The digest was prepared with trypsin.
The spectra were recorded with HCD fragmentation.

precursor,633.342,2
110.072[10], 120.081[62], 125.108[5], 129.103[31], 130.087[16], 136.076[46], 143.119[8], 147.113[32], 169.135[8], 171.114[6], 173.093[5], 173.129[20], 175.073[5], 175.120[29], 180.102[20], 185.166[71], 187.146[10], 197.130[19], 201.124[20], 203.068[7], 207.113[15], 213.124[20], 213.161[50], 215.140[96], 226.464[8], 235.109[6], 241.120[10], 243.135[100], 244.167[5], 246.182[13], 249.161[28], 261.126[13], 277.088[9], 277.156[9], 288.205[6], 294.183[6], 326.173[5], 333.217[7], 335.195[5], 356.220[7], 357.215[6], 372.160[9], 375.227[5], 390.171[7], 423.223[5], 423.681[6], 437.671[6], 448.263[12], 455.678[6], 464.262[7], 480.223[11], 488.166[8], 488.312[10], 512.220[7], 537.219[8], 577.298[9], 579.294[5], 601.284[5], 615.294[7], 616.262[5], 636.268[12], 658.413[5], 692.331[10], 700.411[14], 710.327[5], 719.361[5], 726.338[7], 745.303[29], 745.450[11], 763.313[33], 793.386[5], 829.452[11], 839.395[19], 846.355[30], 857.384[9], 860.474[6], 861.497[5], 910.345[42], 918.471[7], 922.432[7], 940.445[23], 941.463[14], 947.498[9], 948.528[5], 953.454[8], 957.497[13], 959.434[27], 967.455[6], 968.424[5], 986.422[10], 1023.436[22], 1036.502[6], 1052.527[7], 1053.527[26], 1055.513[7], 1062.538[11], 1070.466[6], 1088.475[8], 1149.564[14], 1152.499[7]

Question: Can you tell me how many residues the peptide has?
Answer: It contains 11 residues.

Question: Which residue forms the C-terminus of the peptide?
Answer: It is lysine (K).

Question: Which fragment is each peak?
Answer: 120.081 immonium F; 129.103 y1-H2O+; 130.087 y1-NH3+; 147.113 y1+; 185.166 a2+; 213.161 b2+; 335.195 y3+; 577.298 y5+; 692.331 y6+; 839.395 y7+; 922.432 y8-H2O+; 940.445 y8+; 1036.502 y9-NH3+; 1053.527 y9+

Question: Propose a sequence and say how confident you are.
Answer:
1) IVLTFDNQTSK - 0.99

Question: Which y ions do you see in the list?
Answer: y1, y3, y5, y6, y7, y8 and y9.

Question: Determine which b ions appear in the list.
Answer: b2.

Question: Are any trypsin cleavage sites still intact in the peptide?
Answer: It has none.

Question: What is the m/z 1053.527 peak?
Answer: The ion y9+ gives the peak at m/z 1053.527; it corresponds to the last 9 residues (LTFDNQTSK), charge 1+.